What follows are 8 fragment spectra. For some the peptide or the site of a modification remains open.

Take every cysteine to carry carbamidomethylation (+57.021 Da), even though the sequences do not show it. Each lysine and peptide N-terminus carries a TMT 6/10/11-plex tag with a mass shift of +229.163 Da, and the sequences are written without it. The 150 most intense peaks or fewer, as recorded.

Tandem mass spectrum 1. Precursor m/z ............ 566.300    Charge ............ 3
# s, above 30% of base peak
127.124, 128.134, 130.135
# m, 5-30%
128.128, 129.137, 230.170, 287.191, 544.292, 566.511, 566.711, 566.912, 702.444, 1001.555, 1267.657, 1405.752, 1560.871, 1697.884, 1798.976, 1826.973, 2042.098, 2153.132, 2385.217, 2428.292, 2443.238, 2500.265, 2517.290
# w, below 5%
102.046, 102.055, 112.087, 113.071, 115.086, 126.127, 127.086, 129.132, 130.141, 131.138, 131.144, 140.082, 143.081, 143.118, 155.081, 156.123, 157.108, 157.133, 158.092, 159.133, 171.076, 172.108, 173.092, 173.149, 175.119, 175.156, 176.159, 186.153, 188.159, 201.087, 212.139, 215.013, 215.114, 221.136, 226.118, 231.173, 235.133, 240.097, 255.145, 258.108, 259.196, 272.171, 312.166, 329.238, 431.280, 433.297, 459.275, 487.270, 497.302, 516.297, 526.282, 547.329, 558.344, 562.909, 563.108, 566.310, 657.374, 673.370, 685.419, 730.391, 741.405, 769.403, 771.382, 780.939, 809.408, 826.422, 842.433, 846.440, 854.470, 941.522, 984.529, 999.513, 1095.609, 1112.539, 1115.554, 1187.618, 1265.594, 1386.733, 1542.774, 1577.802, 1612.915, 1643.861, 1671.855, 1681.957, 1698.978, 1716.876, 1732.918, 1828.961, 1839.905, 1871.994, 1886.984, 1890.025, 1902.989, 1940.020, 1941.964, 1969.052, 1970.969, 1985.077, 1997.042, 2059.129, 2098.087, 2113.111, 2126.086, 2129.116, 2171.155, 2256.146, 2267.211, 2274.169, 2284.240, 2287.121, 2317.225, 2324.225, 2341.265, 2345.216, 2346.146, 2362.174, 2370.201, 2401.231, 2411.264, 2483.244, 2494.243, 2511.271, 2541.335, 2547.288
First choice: no reliable match
Observed mass: 1695.878 Da

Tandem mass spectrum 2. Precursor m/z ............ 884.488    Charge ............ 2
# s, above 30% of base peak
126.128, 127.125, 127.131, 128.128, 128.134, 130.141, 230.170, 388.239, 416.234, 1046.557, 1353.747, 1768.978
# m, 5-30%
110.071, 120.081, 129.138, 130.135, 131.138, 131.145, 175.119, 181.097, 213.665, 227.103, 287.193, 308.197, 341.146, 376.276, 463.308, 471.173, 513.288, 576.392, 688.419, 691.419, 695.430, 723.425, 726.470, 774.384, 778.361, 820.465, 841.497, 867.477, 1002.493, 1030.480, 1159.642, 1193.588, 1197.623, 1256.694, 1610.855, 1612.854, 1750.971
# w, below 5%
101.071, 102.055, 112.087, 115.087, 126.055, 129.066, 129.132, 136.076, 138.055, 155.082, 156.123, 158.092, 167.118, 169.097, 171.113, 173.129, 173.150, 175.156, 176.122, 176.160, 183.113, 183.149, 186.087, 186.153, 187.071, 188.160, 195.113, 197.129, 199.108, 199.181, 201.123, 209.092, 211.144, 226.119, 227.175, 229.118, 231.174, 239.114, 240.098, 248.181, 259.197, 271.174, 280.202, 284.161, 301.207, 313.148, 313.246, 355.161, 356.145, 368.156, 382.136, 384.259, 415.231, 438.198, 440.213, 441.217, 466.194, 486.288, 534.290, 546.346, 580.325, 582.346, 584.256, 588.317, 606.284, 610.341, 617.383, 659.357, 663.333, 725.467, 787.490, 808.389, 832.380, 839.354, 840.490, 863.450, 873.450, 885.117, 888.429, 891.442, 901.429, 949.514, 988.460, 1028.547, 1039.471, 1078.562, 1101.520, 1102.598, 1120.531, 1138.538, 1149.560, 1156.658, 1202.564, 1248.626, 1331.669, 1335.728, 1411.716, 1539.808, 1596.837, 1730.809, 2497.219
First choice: none found
Observed mass: 1766.961 Da

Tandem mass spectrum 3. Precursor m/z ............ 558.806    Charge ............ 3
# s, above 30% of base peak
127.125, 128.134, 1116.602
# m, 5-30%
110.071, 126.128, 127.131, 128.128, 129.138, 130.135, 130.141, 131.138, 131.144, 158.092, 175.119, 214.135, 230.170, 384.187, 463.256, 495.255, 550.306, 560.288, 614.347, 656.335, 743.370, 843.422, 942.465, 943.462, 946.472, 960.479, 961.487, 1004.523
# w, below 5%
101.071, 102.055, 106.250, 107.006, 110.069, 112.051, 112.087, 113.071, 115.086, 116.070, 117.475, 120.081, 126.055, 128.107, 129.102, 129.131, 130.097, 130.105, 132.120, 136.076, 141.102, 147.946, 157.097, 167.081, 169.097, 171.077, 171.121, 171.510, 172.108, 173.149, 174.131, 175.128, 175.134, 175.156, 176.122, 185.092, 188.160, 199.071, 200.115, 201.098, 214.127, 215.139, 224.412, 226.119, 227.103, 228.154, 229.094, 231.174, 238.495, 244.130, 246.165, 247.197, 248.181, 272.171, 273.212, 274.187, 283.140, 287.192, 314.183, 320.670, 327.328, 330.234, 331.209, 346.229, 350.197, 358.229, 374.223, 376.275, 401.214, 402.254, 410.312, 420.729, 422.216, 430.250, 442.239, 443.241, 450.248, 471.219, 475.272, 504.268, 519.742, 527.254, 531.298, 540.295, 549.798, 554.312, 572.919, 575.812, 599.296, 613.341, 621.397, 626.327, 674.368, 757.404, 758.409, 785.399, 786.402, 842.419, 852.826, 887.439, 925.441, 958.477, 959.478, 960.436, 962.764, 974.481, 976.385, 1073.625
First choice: no peptide assigned
Observed mass: 1673.396 Da

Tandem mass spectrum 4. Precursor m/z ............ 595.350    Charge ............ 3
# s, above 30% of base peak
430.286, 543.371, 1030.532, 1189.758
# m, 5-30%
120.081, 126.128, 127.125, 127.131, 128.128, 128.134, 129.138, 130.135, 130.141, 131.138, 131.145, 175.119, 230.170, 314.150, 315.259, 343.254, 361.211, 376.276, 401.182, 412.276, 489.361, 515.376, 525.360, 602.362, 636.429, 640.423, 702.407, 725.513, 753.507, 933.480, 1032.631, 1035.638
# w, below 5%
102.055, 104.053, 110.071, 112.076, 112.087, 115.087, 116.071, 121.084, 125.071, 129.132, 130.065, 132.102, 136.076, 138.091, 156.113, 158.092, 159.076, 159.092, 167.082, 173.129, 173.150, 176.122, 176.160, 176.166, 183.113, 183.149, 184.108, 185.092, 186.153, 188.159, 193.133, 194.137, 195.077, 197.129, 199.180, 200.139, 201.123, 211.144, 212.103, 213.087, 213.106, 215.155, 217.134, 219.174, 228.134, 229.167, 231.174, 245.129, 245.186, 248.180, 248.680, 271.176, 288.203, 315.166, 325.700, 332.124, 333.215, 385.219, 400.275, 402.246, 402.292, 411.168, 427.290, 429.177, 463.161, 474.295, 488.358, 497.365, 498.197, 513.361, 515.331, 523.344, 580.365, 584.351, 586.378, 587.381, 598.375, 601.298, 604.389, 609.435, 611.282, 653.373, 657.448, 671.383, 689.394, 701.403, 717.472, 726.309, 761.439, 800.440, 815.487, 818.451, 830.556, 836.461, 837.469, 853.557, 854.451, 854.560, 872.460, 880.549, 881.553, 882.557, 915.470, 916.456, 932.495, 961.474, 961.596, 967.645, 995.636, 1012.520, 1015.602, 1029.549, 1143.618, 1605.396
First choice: no peptide assigned
Observed mass: 1783.028 Da

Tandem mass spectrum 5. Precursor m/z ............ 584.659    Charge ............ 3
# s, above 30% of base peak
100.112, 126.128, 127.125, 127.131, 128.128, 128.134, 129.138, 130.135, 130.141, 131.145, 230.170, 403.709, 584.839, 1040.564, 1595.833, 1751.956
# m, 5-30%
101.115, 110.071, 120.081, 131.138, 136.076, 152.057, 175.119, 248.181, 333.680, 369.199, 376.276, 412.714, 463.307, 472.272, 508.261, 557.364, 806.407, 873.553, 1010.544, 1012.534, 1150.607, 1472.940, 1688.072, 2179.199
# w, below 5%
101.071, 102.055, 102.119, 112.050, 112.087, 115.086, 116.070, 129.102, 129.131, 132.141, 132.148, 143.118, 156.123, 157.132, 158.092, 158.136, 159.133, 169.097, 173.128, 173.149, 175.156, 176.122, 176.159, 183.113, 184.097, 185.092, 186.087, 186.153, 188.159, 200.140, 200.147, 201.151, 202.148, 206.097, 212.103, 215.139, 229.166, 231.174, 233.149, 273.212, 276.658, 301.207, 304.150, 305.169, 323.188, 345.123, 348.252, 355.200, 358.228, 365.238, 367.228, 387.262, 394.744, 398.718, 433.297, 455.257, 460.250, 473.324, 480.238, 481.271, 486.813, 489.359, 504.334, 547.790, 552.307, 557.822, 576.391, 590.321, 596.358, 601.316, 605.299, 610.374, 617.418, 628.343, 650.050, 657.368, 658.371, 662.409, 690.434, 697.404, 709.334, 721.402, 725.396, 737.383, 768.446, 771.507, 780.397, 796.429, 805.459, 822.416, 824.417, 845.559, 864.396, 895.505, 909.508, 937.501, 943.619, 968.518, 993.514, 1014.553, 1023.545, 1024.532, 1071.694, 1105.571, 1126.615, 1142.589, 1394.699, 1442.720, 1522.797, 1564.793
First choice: CVRPAGNASFSK
P(correct): 0.90
Alternatives: none found
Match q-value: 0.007
Observed mass: 1750.955 Da
Peaks accounted for:
| m/z | ion |
|---|---|
| 112.087 | imm(R-NH3) |
| 120.081 | imm(F) |
| 126.128 | reporter |
| 127.125 | reporter |
| 127.131 | reporter |
| 128.128 | reporter |
| 128.134 | reporter |
| 129.131 | reporter |
| 129.138 | reporter |
| 130.135 | reporter |
| 130.141 | reporter |
| 131.138 | reporter |
| 131.145 | reporter |
| 132.141 | reporter isotope |
| 132.148 | reporter isotope |
| 230.170 | cleaved tag |
| 231.174 | cleaved tag isotope |
| 323.188 | b3(2+) |
| 376.276 | y1 |
| 398.718 | b5-NH3(2+) |
| 463.307 | y2 |
| 610.374 | y3 |
| 628.343 | b3-NH3 |
| 697.404 | y4 |
| 725.396 | b4-NH3 |
| 768.446 | y5 |
| 796.429 | b5-NH3 |
| 993.514 | y8-NH3 |
| 1010.544 | y8 |
| 1142.589 | b9 |
| 1751.956 | precursor |

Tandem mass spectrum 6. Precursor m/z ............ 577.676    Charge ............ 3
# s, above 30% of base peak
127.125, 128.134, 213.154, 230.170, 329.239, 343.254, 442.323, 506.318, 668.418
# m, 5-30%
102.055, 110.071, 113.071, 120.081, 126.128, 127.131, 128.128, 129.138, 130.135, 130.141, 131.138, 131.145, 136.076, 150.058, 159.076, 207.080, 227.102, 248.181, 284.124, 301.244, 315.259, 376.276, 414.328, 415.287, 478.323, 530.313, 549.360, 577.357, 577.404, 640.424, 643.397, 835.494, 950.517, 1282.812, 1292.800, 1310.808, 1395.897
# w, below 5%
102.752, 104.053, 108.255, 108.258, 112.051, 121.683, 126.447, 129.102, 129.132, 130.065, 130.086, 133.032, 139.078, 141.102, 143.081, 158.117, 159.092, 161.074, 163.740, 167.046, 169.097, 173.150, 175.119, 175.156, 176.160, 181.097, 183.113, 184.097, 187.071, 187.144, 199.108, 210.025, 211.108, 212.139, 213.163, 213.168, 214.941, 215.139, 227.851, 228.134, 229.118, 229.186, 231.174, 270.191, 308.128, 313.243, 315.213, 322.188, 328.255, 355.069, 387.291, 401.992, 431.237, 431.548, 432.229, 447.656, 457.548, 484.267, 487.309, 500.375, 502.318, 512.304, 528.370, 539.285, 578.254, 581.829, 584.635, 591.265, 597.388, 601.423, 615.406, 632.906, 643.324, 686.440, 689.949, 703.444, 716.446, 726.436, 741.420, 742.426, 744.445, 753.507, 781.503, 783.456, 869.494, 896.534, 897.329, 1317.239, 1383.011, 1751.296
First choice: no confident match
Observed mass: 1730.006 Da

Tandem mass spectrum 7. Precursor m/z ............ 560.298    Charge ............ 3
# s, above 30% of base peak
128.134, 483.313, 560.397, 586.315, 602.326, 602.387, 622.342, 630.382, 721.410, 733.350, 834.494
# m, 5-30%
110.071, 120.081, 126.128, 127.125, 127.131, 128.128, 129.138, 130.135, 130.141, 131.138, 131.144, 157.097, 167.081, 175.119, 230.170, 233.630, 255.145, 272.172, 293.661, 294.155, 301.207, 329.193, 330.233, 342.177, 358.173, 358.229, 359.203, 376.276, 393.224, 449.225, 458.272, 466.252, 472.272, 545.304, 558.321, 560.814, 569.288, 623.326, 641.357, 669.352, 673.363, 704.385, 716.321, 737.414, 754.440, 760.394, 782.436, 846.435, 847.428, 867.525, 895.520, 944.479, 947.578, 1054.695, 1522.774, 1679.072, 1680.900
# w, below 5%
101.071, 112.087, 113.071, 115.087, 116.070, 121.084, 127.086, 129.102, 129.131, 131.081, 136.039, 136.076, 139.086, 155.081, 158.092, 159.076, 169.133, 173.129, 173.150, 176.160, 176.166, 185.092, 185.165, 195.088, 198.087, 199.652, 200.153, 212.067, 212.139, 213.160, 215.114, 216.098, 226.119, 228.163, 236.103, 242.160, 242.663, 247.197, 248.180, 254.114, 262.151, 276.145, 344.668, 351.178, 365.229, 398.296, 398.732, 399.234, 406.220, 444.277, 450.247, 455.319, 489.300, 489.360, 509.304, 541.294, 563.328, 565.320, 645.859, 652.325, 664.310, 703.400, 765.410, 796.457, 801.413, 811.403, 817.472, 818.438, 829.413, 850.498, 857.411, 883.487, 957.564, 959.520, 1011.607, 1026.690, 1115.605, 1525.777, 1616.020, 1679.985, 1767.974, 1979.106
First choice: none found
Observed mass: 1677.872 Da

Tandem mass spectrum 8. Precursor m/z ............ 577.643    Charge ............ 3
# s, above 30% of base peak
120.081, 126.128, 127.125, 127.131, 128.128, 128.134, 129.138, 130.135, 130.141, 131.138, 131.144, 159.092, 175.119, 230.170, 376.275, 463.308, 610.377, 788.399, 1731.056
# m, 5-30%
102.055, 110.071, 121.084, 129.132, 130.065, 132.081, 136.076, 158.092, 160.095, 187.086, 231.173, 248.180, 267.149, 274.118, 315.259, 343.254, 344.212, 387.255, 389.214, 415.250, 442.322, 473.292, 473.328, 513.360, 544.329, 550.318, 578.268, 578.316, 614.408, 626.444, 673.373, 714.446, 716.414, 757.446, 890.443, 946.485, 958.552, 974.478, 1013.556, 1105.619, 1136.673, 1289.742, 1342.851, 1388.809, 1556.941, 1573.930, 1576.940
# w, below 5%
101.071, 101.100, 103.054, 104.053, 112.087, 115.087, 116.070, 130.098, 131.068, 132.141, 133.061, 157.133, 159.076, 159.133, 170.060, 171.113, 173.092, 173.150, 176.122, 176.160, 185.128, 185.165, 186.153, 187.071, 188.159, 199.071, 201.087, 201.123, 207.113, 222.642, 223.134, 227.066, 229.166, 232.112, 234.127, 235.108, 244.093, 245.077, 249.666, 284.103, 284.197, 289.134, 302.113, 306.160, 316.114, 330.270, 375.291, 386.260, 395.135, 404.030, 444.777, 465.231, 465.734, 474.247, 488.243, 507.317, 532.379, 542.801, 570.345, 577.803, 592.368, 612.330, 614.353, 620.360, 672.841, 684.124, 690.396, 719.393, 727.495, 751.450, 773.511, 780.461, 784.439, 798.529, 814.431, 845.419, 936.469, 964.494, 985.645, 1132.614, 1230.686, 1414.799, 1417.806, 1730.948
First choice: none found
Observed mass: 1729.907 Da

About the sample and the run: Sampled organism(s): Homo sapiens. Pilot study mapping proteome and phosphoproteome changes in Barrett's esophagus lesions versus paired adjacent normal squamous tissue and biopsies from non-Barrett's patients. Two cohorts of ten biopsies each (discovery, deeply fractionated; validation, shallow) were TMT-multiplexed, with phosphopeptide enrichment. Protein cleavage by trypsin. Instrument: Q Exactive HF-X. Fragments with a clear isotope pattern were recalculated as singly charged ions.